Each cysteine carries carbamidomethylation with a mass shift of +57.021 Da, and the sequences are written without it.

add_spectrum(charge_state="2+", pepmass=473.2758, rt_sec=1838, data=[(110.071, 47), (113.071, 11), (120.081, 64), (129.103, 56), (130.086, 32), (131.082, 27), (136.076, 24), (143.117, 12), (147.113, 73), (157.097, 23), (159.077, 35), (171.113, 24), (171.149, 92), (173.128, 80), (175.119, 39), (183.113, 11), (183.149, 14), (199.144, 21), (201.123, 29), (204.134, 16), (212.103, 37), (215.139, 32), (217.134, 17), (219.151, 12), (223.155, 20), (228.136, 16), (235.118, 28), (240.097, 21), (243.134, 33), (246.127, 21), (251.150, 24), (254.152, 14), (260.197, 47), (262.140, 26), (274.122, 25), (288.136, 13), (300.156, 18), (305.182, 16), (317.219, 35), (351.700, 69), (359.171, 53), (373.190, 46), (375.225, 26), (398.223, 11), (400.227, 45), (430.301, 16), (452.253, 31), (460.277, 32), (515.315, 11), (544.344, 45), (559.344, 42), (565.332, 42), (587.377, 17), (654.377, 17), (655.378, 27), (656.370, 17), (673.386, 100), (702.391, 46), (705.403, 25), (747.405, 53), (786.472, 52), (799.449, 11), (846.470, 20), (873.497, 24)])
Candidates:
- VVCLVLDK (confidence 90%)
Modifications: only the fixed ones | Mass error: +0.6 ppm | Matched intensity: 26% | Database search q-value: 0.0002 | Measured neutral mass: 944.537 Da
Annotation:
mz,ion
129.103,y1-H2O
130.086,y1-NH3
147.113,y1
171.149,a2
199.144,b2
262.140,y2
359.171,b3
373.190,internal-VCL
375.225,y3
587.377,y5
747.405,y6
799.449,b7
846.470,y7
Apparently also in the isolation window: ASLENLGLK/2 at m/z 472.77, with b2 159.077, y2 260.197, y3 317.219, y4 430.301, y5 544.344, y6 673.386, y7 786.472

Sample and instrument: The sample was taken from Bos taurus. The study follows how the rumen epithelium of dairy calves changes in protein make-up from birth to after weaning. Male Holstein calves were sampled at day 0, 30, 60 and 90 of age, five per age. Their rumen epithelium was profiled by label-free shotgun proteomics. Sample conditions: strain: Holstein; material: rumen epithelium. Proteolytic enzyme: trypsin. The instrument was Q Exactive HF, and the fragmentation method was HCD.